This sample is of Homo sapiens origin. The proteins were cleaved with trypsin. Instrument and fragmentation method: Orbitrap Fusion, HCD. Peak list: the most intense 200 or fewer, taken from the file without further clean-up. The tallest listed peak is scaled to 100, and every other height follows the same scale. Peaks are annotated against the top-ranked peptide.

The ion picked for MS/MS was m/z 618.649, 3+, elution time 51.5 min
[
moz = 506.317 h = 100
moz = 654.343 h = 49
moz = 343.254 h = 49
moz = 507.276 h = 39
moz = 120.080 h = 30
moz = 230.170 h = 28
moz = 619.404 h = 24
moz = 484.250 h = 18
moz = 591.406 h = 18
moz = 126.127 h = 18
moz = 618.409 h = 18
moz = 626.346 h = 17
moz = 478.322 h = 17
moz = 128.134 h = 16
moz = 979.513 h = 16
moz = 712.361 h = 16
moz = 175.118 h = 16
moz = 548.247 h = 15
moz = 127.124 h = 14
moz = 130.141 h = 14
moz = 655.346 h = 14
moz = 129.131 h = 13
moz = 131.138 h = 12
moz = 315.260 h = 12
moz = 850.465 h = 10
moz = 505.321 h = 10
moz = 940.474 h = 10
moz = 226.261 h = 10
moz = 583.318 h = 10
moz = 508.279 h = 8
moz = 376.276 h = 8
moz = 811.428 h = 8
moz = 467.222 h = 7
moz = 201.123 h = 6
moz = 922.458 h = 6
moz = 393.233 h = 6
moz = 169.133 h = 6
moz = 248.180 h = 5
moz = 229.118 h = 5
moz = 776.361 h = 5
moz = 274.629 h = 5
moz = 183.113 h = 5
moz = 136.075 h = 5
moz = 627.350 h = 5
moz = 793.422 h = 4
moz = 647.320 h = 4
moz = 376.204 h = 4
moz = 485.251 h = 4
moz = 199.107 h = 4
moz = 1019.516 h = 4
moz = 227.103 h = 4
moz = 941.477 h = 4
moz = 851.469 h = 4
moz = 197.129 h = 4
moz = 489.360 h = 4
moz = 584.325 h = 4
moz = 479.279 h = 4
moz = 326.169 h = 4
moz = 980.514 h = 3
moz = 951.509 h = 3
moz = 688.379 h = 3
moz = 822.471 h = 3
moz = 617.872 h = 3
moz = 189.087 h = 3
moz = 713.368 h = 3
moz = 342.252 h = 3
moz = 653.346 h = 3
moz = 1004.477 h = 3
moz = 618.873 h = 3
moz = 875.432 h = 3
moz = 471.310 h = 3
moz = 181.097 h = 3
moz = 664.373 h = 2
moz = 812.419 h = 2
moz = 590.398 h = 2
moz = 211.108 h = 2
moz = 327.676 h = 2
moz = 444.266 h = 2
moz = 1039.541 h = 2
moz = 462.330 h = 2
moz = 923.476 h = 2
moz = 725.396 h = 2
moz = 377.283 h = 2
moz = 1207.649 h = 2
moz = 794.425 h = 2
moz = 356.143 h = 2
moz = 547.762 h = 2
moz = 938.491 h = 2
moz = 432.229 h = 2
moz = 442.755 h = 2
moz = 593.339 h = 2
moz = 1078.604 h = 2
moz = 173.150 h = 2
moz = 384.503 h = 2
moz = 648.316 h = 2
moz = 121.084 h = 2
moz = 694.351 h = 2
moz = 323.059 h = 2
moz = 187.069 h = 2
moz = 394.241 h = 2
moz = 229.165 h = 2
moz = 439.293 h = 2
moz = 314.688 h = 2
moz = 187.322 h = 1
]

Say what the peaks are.
175.118 [y1 +R], 548.247 [y4 +PM[+15.9949]E], 274.629 [y4(2+)], 647.320 [y5 +V], 776.361 [y6 +E], 875.432 [y7 +V], 1004.477 [y8 +E], 393.233 [b1 +[+229.1629]-Y], 507.276 [b2 +N], 654.343 [b3 +F], 850.465 [b5 +PV], 979.513 [b6 +E], 484.250 [y4-CH4SO], 583.318 [y5-CH4SO], 712.361 [y6-CH4SO], 811.428 [y7-CH4SO], 940.474 [y8-CH4SO], 1039.541 [y9-CH4SO], 479.279 [a2], 626.346 [a3], 822.471 [a5], 951.509 [a6], 326.169 [PVE internal], 653.346 [PVEVEV internal], 120.080 [F immonium], 136.075 [Y immonium], 230.170 [whole tag], 126.127 [reporter ion], 127.124 [reporter ion], 128.134 [reporter ion], 129.131 [reporter ion], 130.141 [reporter ion], 131.138 [reporter ion], 121.084 [F immonium 13C], 485.251 [y4-CH4SO 13C], 508.279 [b2 13C], 584.325 [y5-CH4SO 13C], 627.350 [a3 13C], 655.346 [b3 13C], 713.368 [y6-CH4SO 13C], 851.469 [b5 13C], 941.477 [y8-CH4SO 13C], 980.514 [b6 13C]

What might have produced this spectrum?
#1 [+229.1629]-YNFPVEVEVPM[+15.9949]ER (confidence 0.99)

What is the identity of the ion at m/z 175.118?
That peak, m/z 175.118, is y1: the last residue (R), charge 1+.

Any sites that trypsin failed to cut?
None present.